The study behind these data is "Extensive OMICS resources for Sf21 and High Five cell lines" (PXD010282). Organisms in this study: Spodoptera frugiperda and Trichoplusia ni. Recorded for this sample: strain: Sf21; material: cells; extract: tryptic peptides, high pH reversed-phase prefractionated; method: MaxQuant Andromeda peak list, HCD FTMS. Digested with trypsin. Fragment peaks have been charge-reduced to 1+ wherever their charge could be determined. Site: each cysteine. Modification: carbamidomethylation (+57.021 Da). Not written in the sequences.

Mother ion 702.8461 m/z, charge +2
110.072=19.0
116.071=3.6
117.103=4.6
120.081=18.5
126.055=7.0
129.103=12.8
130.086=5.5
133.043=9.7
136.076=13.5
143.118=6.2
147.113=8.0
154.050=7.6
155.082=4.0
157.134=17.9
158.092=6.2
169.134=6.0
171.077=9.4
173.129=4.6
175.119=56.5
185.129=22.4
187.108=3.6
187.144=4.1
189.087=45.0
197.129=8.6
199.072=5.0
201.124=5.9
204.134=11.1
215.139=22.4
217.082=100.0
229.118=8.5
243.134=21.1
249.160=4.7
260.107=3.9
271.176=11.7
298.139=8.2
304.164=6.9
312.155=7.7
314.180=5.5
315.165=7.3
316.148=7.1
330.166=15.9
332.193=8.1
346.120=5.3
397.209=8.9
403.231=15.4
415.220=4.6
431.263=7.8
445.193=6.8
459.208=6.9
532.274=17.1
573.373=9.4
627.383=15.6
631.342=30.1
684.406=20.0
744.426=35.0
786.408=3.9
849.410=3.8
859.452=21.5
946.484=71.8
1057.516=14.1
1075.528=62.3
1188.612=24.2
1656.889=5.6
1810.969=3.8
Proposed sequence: SEIESDIVEVER
Probability correct: 0.99
Mods: none
Formula: C58H97N15O25
Calculated monoisotopic mass: 1403.6780 Da
Precursor mass error: -0.3 ppm
Matched intensity: 65%
Bonds covered: 10 of 11
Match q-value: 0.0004
Precursor neutral mass: 1403.678 Da
Order not fixed by the main ion series: S1-E2
Peak labels:
158.092,y1-NH3
175.119,y1
189.087,a2
199.072,b2-H2O
201.124,int DI-CO
215.139,int EI-CO
217.082,b2
229.118,int DI
243.134,int EI
298.139,int SDI-H2O
304.164,y2
312.155,b3-H2O
316.148,int SDI
330.166,b3
403.231,y3
415.220,int SDIV
445.193,int IESD
459.208,b4
532.274,y4
631.342,y5
744.426,y6
859.452,y7
946.484,y8
1057.516,y9-H2O
1075.528,y9
1188.612,y10